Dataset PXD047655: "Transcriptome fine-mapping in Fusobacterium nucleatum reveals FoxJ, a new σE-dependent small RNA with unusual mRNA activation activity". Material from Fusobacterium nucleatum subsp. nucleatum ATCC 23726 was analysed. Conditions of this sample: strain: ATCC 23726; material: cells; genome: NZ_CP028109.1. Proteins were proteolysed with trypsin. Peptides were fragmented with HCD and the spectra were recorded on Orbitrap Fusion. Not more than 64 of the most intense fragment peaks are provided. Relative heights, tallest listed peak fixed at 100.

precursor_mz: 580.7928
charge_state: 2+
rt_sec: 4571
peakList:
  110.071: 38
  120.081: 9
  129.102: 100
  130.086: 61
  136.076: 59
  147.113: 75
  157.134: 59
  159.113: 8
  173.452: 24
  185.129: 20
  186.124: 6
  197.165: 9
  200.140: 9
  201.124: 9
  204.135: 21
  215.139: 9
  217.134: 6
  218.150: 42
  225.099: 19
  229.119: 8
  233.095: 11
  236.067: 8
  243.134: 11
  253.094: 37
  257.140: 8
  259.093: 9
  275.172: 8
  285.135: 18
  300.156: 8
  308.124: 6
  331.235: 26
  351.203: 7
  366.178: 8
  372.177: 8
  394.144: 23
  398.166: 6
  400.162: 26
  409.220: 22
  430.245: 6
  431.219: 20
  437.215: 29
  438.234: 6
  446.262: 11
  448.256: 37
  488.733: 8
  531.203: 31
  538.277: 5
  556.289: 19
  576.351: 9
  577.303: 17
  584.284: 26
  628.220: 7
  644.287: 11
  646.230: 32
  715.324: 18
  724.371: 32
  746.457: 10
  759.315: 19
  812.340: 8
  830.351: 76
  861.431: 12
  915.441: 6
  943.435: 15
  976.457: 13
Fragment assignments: {"110.071": "imm. H", "120.081": "imm. F", "129.102": "y1-H2O+", "130.086": "y1-NH3+", "147.113": "y1+", "157.134": "a2+", "185.129": "b2+", "200.140": "y2-H2O+", "201.124": "y2-NH3+", "218.150": "y2+", "225.099": "internal DH-CO", "229.119": "internal LD", "253.094": "internal DH", "257.140": "internal HF-CO", "285.135": "internal HF", "300.156": "b3+", "331.235": "y3+", "366.178": "internal LDH", "394.144": "internal FMD", "400.162": "internal DHF", "409.220": "a4+", "431.219": "y7++", "437.215": "b4+", "446.262": "y4+", "488.733": "y8++", "531.203": "internal DHFM", "556.289": "a5+", "577.303": "y5+", "584.284": "b5+", "715.324": "b6+", "724.371": "y6+", "812.340": "b7-H2O+", "830.351": "b7+", "861.431": "y7+", "915.441": "a8+", "943.435": "b8+", "976.457": "y8+"}
Peptide call: ALDHFMDLAK
Confidence: 0.99
Also possible: -
Elemental formula: C52H81N13O15S
Theoretical neutral mass: 1159.5696 Da
Precursor error: +1.3 ppm
Intensity explained: 73%
Bonds covered: 8 of 9
Species: Fusobacterium nucleatum
Observed mass: 1159.571 Da
Residues whose order the peaks leave open: A1-L2
Probable second peptide in the scan: KIEELESYGIKPFGK/3 at m/z 579.99, with y2+ 204.135, y3+ 351.203, y4+ 448.256, y5+ 576.351, y7+ 746.457